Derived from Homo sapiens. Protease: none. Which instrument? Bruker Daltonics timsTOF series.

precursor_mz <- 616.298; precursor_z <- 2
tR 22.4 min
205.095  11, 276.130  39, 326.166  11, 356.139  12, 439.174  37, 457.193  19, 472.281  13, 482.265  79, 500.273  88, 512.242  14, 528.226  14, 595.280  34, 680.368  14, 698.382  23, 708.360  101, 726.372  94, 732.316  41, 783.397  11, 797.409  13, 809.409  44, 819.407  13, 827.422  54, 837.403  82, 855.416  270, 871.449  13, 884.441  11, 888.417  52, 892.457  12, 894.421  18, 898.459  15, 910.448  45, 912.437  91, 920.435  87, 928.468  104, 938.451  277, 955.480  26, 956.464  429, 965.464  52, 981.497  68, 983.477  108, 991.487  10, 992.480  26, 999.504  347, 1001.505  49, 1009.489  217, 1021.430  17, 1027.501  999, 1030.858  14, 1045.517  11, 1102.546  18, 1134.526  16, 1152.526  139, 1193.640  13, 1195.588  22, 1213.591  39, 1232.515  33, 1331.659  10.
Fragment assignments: 205.095 = y1+, 276.130 = y2+, 326.166 = b3-H2O+, 356.139 = internal-PEE, 457.193 = internal-PEET, 482.265 = b4-H2O+, 512.242 = internal-RPEE, 528.226 = internal-PEETA, 698.382 = a6+, 708.360 = b6-H2O+, 726.372 = b6+, 732.316 = y6+, 827.422 = a7+, 837.403 = b7-H2O+, 855.416 = b7+, 888.417 = y7+, 928.468 = a8+, 938.451 = b8-H2O+, 956.464 = b8+, 999.504 = a9+, 1001.505 = y8+, 1009.489 = b9-H2O+, 1027.501 = b9+, 1102.546 = y9+
Ranked matches: {"ETIRPEETAW": 0.99}
Chemical formula: C54H82N14O19 | Share of listed intensity explained: 74% | Cleavages seen: 8 of 9 | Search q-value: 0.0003 | Source protein: Protein PHTF2 (PHTF2, Q8N3S3) | Protein's organism: Homo sapiens | Neutral mass: 1230.581 Da | Residues whose order the peaks leave open: P5-E6